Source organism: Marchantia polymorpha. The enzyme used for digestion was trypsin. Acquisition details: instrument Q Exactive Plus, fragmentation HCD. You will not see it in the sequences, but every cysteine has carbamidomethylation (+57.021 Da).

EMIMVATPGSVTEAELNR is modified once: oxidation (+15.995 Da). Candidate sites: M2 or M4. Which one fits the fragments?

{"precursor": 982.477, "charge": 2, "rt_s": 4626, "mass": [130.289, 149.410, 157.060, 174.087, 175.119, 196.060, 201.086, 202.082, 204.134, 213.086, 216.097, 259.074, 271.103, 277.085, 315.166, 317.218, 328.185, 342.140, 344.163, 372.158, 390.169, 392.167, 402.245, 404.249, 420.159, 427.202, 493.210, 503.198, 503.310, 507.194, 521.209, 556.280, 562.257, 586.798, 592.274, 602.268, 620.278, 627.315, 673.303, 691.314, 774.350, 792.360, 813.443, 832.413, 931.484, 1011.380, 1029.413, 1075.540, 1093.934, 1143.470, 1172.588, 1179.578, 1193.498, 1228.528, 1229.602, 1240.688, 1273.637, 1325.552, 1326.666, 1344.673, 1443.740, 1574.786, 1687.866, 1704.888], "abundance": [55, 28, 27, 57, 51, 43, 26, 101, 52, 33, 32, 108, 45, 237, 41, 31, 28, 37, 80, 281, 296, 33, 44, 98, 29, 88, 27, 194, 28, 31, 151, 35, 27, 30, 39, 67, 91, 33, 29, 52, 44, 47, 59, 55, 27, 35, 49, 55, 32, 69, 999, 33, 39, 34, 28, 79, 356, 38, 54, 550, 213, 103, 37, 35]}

The peptide is EM[+15.9949]IMVATPGSVTEAELNR, with the modification on M2. Agreement with b2 at 277.085, b3 at 390.169 and y15 at 1574.786 is found for M2 but not for M4.

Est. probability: 99%
Ions assigned: 175.119 is y1; 402.245 is y3; 832.413 is y7; 931.484 is y8; 1075.540 is y10; 1172.588 is y11; 586.798 is y11^2; 1273.637 is y12; 1344.673 is y13; 1443.740 is y14; 1574.786 is y15; 1687.866 is y16; 277.085 is b2; 390.169 is b3; 521.209 is b4; 620.278 is b5; 691.314 is b6; 792.360 is b7; 1326.666 is y13-H2O; 213.086 is b2-CH4SO; 259.074 is b2-H2O; 372.158 is b3-H2O; 503.198 is b4-H2O; 556.280 is b5-CH4SO; 602.268 is b5-H2O; 627.315 is b6-CH4SO; 673.303 is b6-H2O; 774.350 is b7-H2O; 493.210 is a4; 201.086 is int(EA); 392.167 is int(M[+15.9949]IM)